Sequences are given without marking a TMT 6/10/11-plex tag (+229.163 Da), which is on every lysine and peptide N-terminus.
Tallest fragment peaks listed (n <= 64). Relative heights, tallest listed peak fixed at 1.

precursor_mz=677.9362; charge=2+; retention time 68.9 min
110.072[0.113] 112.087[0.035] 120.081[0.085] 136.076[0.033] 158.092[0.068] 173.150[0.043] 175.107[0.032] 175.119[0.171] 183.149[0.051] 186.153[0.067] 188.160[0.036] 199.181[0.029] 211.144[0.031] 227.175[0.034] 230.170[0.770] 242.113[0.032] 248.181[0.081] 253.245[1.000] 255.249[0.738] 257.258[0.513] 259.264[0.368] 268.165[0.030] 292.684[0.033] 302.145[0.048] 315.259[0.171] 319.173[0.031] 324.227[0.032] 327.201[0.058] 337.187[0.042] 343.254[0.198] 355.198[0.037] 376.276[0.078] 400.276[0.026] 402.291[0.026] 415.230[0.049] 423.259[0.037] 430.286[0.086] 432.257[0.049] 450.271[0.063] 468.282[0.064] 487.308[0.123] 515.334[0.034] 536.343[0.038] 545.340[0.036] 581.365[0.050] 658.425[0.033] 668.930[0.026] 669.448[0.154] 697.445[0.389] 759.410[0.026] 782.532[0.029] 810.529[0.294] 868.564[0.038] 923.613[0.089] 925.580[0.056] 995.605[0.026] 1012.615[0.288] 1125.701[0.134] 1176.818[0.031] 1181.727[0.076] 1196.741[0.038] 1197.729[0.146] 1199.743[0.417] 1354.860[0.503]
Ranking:
1. LSGPILILGSR (high, 99%)
PTMs: only the fixed ones
Molecular formula: C59[13C]4H112N15[15N]O16
Theoretical neutral mass: 1353.8547 Da
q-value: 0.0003
Residues whose order the peaks leave open: P4-I5, G9-S10
Assigned peaks: 112.087 imm R-NH3 | 158.092 y1-NH3 | 175.119 y1 | 230.170 cleaved tag | 242.113 int. SGP | 268.165 int. GPI | 302.145 y3-NH3 | 315.259 a1 | 319.173 y3 | 324.227 int. PIL | 343.254 b1 | 355.198 int. SGPI | 402.291 a2 | 415.230 y4-NH3 | 430.286 b2 | 432.257 y4 | 487.308 b3 | 545.340 y5 | 658.425 y6 | 668.930 p-H2O^2+ | 669.448 a5 | 697.445 b5 | 782.532 a6 | 810.529 b6 | 868.564 y8 | 923.613 b7 | 925.580 y9 | 1012.615 y10 | 1354.860 p

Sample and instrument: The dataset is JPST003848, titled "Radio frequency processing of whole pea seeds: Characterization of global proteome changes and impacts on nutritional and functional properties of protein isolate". The sample derives from Lathyrus oleraceus subsp. oleraceus. The sample: material: seed protein isolate. The digestion used trypsin. What were the spectra measured on? Q Exactive.